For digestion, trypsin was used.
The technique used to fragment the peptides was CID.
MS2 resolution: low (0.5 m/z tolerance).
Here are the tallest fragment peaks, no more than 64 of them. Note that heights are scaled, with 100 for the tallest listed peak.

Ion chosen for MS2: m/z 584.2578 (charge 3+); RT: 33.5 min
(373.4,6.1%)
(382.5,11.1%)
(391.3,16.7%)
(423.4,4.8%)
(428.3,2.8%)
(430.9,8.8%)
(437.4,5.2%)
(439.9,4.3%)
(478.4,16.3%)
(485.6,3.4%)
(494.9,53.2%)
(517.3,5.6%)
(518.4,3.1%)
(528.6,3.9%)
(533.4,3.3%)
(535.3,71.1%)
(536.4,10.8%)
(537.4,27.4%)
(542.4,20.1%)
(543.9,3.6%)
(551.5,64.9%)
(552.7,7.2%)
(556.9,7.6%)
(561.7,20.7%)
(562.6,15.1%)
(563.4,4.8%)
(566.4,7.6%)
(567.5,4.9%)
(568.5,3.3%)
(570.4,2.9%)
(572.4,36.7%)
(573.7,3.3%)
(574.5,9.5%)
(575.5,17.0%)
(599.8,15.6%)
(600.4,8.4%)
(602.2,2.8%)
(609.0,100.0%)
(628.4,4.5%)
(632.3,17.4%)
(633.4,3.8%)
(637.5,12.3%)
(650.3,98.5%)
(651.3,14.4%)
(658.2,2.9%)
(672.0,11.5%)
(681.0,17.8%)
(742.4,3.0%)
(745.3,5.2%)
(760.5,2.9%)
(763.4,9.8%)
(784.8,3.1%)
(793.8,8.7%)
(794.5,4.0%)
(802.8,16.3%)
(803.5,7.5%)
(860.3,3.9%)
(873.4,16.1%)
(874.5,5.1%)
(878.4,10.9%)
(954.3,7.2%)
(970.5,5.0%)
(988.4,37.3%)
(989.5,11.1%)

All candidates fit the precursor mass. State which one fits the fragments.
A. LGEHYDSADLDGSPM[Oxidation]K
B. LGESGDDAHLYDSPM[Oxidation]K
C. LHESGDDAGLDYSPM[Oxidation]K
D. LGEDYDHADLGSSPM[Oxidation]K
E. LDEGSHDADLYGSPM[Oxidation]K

A, which is LGEHYDSADLDGSPM[Oxidation]K. Counting the matched b and y ions gives 20 for A, 6 for B, 6 for C, 5 for D and 8 for E.

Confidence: 0.99
Fragment ions:
* 609.0 = b11++
* 650.3 = y6
* 535.3 = y5
* 551.5 = b10++
* 494.9 = b9++
* 988.4 = b9
* 542.4 = b10-H2O++
* 681.0 = b13++
* 632.3 = y6-H2O
* 391.3 = y3
* 478.4 = y4
* 802.8 = b15++
* 873.4 = b8
* 599.8 = b11-H2O++
* 651.3 = y6 M+1
* 637.5 = b12++
* 672.0 = b13-H2O++
* 989.5 = b9 M+1
* 382.5 = y7++
* 878.4 = y8
* 536.4 = y5 M+1
* 763.4 = y7
* 793.8 = b15-H2O++
* 517.3 = y5-H2O
* 874.5 = b8 M+1
* 439.9 = y8++